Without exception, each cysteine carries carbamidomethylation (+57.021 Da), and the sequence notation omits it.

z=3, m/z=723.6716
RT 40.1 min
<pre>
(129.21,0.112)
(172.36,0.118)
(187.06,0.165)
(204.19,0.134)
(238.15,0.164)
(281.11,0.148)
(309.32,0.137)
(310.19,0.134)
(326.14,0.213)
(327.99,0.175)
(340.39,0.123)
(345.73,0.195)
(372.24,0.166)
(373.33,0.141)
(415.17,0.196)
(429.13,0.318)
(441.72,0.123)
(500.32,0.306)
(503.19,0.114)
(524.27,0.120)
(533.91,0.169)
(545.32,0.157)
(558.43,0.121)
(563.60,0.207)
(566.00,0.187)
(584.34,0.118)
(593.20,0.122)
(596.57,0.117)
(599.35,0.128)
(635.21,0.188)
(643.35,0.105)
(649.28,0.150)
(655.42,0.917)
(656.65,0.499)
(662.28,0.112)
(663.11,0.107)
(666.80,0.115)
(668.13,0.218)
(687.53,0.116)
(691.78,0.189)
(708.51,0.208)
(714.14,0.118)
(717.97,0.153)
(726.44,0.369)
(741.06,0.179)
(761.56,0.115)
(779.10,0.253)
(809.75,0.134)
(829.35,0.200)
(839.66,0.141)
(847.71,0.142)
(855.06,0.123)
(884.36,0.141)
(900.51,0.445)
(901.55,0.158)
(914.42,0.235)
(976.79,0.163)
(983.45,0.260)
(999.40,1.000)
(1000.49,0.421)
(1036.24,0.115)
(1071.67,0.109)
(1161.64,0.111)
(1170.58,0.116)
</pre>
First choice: [Carbamyl]-AGENEREAVVANCAPEGPAGK
How sure: good, 85%
Mods: carbamylation on the N-terminus
Molecular formula: C87H141N29O34S
Precursor error: +0.6 ppm
Share of listed intensity explained: 40%
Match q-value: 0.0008
Neutral mass: 2167.993 Da
Identified fragments:
<pre>
(129.21,0.112) (unassigned)
(172.36,0.118) (unassigned)
(187.06,0.165) (unassigned)
(204.19,0.134) (y2)
(238.15,0.164) (unassigned)
(281.11,0.148) (unassigned)
(309.32,0.137) (unassigned)
(310.19,0.134) (unassigned)
(326.14,0.213) (unassigned)
(327.99,0.175) (unassigned)
(340.39,0.123) (unassigned)
(345.73,0.195) (unassigned)
(372.24,0.166) (y4)
(373.33,0.141) (unassigned)
(415.17,0.196) (b4)
(429.13,0.318) (y5)
(441.72,0.123) (unassigned)
(500.32,0.306) (b9^2+)
(503.19,0.114) (unassigned)
(524.27,0.120) (unassigned)
(533.91,0.169) (unassigned)
(545.32,0.157) (unassigned)
(558.43,0.121) (y6)
(563.60,0.207) (unassigned)
(566.00,0.187) (unassigned)
(584.34,0.118) (unassigned)
(593.20,0.122) (unassigned)
(596.57,0.117) (unassigned)
(599.35,0.128) (unassigned)
(635.21,0.188) (y13^2+)
(643.35,0.105) (unassigned)
(649.28,0.150) (unassigned)
(655.42,0.917) (y7)
(656.65,0.499) (unassigned)
(662.28,0.112) (unassigned)
(663.11,0.107) (unassigned)
(666.80,0.115) (unassigned)
(668.13,0.218) (unassigned)
(687.53,0.116) (unassigned)
(691.78,0.189) (unassigned)
(708.51,0.208) (unassigned)
(714.14,0.118) (unassigned)
(717.97,0.153) (precursor-H2O^3+)
(726.44,0.369) (y8)
(741.06,0.179) (unassigned)
(761.56,0.115) (unassigned)
(779.10,0.253) (unassigned)
(809.75,0.134) (unassigned)
(829.35,0.200) (b7)
(839.66,0.141) (unassigned)
(847.71,0.142) (unassigned)
(855.06,0.123) (unassigned)
(884.36,0.141) (unassigned)
(900.51,0.445) (b8)
(901.55,0.158) (b8 isotope)
(914.42,0.235) (unassigned)
(976.79,0.163) (unassigned)
(983.45,0.260) (b19^2+ or y10-NH3)
(999.40,1.000) (b9 or y19^2+)
(1000.49,0.421) (unassigned)
(1036.24,0.115) (unassigned)
(1071.67,0.109) (unassigned)
(1161.64,0.111) (unassigned)
(1170.58,0.116) (y12)
</pre>

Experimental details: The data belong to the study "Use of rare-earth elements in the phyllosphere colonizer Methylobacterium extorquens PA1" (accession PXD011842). The sample was obtained from Methylorubrum extorquens PA1. Conditions of this sample: strain: PA1; material: bacterial cells; setting: in planta (Arabidopsis thaliana phyllosphere). The digesting enzyme was trypsin. Precursors were fragmented using HCD; instrument: Orbitrap Fusion. Fragment tolerance: 0.5 m/z.